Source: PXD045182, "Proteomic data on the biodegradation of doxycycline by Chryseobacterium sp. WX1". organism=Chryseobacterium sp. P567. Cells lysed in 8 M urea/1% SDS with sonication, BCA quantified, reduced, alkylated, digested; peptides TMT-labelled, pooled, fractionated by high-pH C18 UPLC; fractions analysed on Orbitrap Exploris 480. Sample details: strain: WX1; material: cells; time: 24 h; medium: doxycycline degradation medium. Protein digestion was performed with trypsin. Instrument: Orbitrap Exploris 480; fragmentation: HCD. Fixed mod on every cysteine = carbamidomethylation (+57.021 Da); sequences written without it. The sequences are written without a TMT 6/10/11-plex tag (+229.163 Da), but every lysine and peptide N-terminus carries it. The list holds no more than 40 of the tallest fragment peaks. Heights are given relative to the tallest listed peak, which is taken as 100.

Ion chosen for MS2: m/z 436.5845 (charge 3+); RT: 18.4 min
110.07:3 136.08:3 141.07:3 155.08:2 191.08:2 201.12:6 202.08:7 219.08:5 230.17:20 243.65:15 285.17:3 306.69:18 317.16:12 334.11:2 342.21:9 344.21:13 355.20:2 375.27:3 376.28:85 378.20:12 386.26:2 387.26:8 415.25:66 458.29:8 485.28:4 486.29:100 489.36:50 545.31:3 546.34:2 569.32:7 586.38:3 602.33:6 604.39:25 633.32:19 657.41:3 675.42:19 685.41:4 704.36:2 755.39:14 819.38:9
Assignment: NAAM(+15.99)ADIK
Confidence: 99%
Chemical formula: C50[13C]8H100N12[15N]2O17S
Calculated mass: 1306.7321 Da
Mass error: -0.3 ppm
Matched intensity: 79%
Cleavages seen: 7 of 7
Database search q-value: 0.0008
Precursor neutral mass: 1306.732 Da
Order not fixed by the main ion series: none
Matched peaks: int. AM(+15.99)-CO 191.08, int. AM(+15.99) 219.08, intact tag 230.17, int. M(+15.99)AD 334.11, b1 344.21, y1 376.28, a2 387.26, b2 415.25, a3 458.29, b3 486.29, y2 489.36, b4-CH4SO 569.32, y3-H2O 586.38, y3 604.39, b4 633.32, y4-H2O 657.41, y4 675.42, b5 704.36, b6-CH4SO 755.39, b6 819.38